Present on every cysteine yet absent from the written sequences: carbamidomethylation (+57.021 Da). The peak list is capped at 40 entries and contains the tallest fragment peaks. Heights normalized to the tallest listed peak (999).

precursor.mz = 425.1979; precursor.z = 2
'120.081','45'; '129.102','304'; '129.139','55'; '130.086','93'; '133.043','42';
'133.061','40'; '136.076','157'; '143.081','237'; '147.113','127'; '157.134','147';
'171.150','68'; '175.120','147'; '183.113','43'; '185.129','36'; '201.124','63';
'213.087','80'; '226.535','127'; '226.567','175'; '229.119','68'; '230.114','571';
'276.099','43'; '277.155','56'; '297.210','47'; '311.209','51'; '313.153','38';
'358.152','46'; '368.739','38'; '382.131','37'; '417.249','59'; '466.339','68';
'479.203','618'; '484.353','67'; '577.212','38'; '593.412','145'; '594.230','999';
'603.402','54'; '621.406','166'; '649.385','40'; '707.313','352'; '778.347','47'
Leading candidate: AAIDGCSR (99%)
Modified residues: only the fixed ones; Chemical formula: C32H56N12O13S; Monoisotopic mass: 848.3811 Da; Precursor mass error: +0.2 ppm; Protein's organism: Fervidobacterium changbaicum; Precursor neutral mass: 848.381 Da; Peptide ends: one end was not made by the enzyme
Peak identities: 133.043 Imm-C(cam), 143.081 b2, 157.134 int AI-CO, 175.120 y1, 185.129 int AI, 201.124 int ID-CO, 229.119 int ID, 479.203 y4, 594.230 y5, 707.313 y6, 778.347 y7

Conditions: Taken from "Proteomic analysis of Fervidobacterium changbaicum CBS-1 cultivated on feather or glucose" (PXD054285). The biological source of the sample is Fervidobacterium changbaicum. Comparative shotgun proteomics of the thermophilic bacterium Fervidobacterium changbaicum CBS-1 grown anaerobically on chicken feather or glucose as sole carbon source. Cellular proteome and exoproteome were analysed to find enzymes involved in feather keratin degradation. The digest was prepared with trypsin. Recorded on Orbitrap Exploris 480.